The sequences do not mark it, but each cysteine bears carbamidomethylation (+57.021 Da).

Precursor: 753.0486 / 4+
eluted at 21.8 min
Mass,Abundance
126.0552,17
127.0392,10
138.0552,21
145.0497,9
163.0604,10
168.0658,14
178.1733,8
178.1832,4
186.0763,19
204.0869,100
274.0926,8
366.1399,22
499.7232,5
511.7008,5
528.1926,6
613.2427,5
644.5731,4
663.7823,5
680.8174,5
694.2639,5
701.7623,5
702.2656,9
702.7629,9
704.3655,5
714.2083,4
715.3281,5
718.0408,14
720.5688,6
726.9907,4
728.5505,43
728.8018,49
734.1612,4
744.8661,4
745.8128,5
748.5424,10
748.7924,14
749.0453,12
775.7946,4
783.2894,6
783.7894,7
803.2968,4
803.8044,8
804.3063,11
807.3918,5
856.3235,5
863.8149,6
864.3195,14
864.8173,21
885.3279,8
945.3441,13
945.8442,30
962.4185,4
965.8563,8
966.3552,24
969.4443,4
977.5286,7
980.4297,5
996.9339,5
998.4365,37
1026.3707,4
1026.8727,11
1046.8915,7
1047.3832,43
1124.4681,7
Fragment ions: none made
Sequence: no peptide assigned

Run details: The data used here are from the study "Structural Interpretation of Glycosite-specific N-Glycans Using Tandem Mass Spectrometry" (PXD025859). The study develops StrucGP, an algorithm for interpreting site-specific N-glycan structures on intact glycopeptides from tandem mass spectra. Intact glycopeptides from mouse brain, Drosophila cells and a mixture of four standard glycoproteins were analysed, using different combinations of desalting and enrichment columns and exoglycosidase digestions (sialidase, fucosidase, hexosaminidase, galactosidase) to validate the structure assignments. Sample conditions: organism: Mus musculus; material: brain; treatment: untreated; extract: MAX glycopeptide enrichment. Enzyme used for proteolysis: trypsin. The instrument in this experiment was Orbitrap Fusion Lumos; ions were fragmented by HCD.